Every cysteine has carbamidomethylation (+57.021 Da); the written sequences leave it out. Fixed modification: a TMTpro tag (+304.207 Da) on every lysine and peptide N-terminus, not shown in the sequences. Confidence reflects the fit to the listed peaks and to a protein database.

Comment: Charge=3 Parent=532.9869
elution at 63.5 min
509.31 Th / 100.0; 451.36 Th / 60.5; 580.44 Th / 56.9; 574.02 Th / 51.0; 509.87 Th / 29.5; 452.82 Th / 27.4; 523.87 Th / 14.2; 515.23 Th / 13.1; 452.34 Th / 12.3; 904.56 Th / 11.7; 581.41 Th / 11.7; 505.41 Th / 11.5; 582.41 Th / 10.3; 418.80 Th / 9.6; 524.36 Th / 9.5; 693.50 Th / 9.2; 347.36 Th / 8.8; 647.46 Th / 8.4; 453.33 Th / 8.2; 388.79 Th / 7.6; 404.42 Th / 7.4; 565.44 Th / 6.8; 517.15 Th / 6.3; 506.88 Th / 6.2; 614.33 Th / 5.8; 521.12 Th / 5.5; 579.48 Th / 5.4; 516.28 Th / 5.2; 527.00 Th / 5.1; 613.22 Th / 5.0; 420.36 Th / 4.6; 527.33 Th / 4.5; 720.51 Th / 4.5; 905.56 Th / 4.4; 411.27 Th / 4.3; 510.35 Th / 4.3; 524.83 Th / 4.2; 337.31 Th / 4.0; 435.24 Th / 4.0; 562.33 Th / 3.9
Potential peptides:
1) TLQEQLEK	firm, 99%
Mods: only the fixed ones | Elemental formula: C58[13C]14H123N13[15N]4O22 | Monoisotopic mass: 1595.9380 Da | Share of listed intensity explained: 66% | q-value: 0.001 | Protein's organism: Homo sapiens | Neutral mass: 1595.939 Da | Residues whose order the peaks leave open: T1-Q3
Fragment annotation: 347.36 [y3^2] | 388.79 [b4^2] | 411.27 [y4^2] | 451.36 [y1] | 452.34 [y1 isotope] | 452.82 [b5^2] | 509.31 [b6^2] | 562.33 [y2-H2O] | 574.02 [b7^2] | 580.44 [y2] | 581.41 [y2 isotope] | 647.46 [b3] | 693.50 [y3] | 904.56 [b5] | 905.56 [b5 isotope]

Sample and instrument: The biological source of the sample is Homo sapiens. Sample details: material: cultured cells; extract: OOPS interface (RNA-bound proteins); mixed conditions: mesothelioma patient-derived cell lines 7T, 8T, 13T and healthy primary control cells. The peptides result from digestion with trypsin. Mass spectrometer: Orbitrap Fusion Lumos. Fragmentation method: CID. Fragment m/z values are accurate only to about 0.5.